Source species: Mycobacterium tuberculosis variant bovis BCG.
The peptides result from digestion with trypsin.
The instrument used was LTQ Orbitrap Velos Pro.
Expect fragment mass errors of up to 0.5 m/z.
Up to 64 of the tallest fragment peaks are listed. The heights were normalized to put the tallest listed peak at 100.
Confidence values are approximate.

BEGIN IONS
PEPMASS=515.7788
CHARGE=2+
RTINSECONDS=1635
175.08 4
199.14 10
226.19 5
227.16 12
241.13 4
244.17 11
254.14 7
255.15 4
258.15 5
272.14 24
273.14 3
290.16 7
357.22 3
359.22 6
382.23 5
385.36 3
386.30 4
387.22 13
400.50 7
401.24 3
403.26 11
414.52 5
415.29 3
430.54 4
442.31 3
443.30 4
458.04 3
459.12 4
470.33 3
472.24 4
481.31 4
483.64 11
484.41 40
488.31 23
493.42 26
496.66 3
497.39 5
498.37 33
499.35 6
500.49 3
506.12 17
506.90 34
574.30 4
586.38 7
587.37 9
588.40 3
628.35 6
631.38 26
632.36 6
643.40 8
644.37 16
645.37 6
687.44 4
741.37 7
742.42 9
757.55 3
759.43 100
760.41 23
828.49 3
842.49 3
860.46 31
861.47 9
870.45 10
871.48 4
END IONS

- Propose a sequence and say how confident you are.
  (+57.02)-ITQDLLDR
P(correct): 0.85
Alternative assignments: none in contention

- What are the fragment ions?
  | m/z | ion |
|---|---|
| 175.08 | y1 |
| 244.17 | a2 |
| 254.14 | b2-H2O |
| 272.14 | b2 |
| 290.16 | y2 |
| 382.23 | b3-H2O |
| 386.30 | y3-NH3 |
| 403.26 | y3 |
| 506.90 | parent-H2O++ |
| 628.35 | b5 |
| 631.38 | y5 |
| 632.36 | y5 M+1 |
| 742.42 | y6-NH3 |
| 759.43 | y6 |
| 760.41 | y6 M+1 |
| 828.49 | a7 |
| 842.49 | y7-H2O |
| 860.46 | y7 |
| 861.47 | y7 M+1 |

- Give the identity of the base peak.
  The m/z 759.43 peak is y6, meaning the last 6 residues (QDLLDR), charge 1+.

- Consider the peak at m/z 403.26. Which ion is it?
  That peak, m/z 403.26, is y3: the last 3 residues (LDR), charge 1+.

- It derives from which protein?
  Chaperone protein DnaK (dnaK, P9WMJ9), residues 281 to 288.